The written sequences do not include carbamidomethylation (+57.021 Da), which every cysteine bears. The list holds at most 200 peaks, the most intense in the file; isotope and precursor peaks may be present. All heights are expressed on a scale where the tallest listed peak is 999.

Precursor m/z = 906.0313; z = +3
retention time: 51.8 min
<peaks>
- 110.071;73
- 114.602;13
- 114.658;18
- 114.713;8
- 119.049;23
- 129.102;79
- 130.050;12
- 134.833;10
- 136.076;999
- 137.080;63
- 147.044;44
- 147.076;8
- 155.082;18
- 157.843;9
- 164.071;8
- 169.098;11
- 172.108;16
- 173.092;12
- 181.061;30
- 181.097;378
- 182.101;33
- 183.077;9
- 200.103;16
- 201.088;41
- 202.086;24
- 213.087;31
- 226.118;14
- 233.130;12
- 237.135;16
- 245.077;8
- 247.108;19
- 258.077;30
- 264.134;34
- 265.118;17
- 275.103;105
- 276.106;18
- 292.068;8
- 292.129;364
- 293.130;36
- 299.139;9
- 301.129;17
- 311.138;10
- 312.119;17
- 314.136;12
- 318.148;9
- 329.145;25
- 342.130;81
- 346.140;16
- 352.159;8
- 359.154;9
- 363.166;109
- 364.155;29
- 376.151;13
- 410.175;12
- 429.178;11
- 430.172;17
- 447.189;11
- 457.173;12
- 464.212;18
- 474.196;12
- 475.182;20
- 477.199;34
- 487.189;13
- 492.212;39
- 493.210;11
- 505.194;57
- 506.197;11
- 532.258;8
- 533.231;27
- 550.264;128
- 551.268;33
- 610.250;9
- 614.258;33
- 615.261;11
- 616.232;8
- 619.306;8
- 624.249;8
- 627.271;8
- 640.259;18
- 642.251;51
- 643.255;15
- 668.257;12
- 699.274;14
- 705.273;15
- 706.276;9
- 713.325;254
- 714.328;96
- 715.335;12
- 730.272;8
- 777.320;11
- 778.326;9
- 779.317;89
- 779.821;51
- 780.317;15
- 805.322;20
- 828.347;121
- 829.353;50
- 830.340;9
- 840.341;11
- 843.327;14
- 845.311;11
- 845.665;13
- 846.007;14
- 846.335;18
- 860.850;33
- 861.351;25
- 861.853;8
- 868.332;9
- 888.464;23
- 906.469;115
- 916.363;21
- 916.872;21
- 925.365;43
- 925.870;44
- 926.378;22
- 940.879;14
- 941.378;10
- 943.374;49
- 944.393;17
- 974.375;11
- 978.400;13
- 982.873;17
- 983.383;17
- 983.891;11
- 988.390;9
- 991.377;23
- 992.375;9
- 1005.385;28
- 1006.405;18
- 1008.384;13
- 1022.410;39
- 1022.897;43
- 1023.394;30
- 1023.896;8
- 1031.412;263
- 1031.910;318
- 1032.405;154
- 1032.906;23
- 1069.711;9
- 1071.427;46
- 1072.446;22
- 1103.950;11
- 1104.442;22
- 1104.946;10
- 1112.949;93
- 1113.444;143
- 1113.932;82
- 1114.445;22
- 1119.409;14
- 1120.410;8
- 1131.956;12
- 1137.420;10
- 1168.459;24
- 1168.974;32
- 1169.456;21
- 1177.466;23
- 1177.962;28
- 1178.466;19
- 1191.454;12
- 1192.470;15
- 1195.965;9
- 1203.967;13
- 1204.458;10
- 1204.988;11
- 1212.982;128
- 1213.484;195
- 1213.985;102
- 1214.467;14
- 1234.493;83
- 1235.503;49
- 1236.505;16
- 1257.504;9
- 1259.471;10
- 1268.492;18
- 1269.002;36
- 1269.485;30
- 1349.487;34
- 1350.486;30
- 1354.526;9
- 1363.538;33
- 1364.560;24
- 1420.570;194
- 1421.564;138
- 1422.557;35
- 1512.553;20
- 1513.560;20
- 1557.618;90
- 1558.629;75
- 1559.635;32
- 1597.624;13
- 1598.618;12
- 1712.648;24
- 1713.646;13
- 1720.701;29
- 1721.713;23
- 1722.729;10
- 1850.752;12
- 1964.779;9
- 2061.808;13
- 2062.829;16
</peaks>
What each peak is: [(550.26, "y4"), (713.33, "y5"), (828.35, "y6"), (943.37, "y7"), (1071.43, "y8"), (1234.49, "y9"), (1363.54, "y10"), (1420.57, "y11"), (1557.62, "y12"), (779.32, "y12^2"), (1720.70, "y13"), (860.85, "y13^2"), (925.37, "y14^2"), (1964.78, "y15"), (982.87, "y15^2"), (2061.81, "y16"), (1031.41, "y16^2"), (1112.95, "y17^2"), (1177.47, "y18^2"), (1212.98, "y19^2"), (292.13, "b2"), (363.17, "b3"), (492.21, "b4"), (164.07, "y1-18"), (532.26, "y4-18"), (533.23, "y4-17"), (916.36, "y14-18^2"), (974.38, "y15-17^2"), (1022.41, "y16-18^2"), (1022.90, "y16-17^2"), (1103.95, "y17-18^2"), (1104.44, "y17-17^2"), (1168.46, "y18-18^2"), (1203.97, "y19-18^2"), (1268.49, "y20-17^2"), (275.10, "b2-17"), (346.14, "b3-17"), (474.20, "b4-18"), (475.18, "b4-17"), (978.40, "b8-18"), (640.26, "b10-17^2"), (668.26, "b11-18^2"), (1259.47, "b20-17^2"), (264.13, "a2"), (464.21, "a4"), (172.11, "int(QA-28)"), (173.09, "int(AE-28)"), (183.08, "int(AE-18)"), (200.10, "int(QA)"), (201.09, "int(AE)"), (213.09, "int(PD)"), (245.08, "int(DE)"), (301.13, "int(YH)"), (311.14, "int(QAE-18)"), (329.15, "int(QAE)"), (342.13, "int(PDE)"), (376.15, "int(YPD)"), (430.17, "int(EYH)"), (505.19, "int(EYPD)"), (642.25, "int(PDEYH)"), (699.27, "int(PDEYHG)"), (110.07, "immonium H"), (136.08, "immonium Y"), (137.08, "immonium Y M+1"), (276.11, "b2-17 M+1"), (293.13, "b2 M+1"), (506.20, "int(EYPD) M+1"), (551.27, "y4 M+1"), (643.26, "int(PDEYH) M+1"), (714.33, "y5 M+1"), (715.34, "y5 M+2"), (779.82, "y12^2 M+1"), (780.32, "y12^2 M+2"), (829.35, "y6 M+1"), (861.35, "y13^2 M+1"), (861.85, "y13^2 M+2"), (916.87, "y14-18^2 M+1"), (925.87, "y14^2 M+1"), (926.38, "y14^2 M+2"), (983.38, "y15^2 M+1"), (983.89, "y15^2 M+2"), (1023.39, "y16-17^2 M+1"), (1023.90, "y16-17^2 M+2"), (1031.91, "y16^2 M+1"), (1032.41, "y16^2 M+2"), (1032.91, "y16^2 M+3"), (1104.95, "y17-17^2 M+1"), (1113.44, "y17^2 M+1"), (1177.96, "y18^2 M+1"), (1178.47, "y18^2 M+2"), (1204.46, "y19-18^2 M+1"), (1213.48, "y19^2 M+1"), (1213.99, "y19^2 M+2"), (1235.50, "y9 M+1"), (1236.51, "y9 M+2"), (1269.00, "y20-17^2 M+1"), (1421.56, "y11 M+1"), (1422.56, "y11 M+2"), (1558.63, "y12 M+1"), (1559.64, "y12 M+2"), (1721.71, "y13 M+1"), (1722.73, "y13 M+2")]
Likeliest peptide: YQAEYPDEYHGEYQDDYPRDY [99%]
Modified residues: none
Molecular formula: C122H154N28O44
Bond coverage: 16 of 20
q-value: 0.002
Source protein: Calponin-3 (CNN3, Q15417)
Residues: 300-320
Observed mass: 2715.072 Da

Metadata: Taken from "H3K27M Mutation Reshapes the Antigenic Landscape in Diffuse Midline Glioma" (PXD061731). The specimen is from Homo sapiens. Cell pellets lysed in CHAPS buffer; HLA-I complexes immunoprecipitated with W6/32 on magnetic protein A beads; acid elution, C18 cleanup, stepwise acetonitrile fractions pooled into three pools; nanoLC C18 90-min gradient, Orbitrap Exploris 480 DDA, HCD. The sample: strain: BT245; material: cells; genotype: H3K27M knockout (mutant H3F3A allele disrupted); health: diffuse midline glioma, H3K27-altered; treatment: untreated; medium: tumour stem medium; extract: HLA class I immunoprecipitation (W6/32). There was no protease digestion in this experiment. Instrument used: Orbitrap Exploris 480. Fragmentation used: HCD.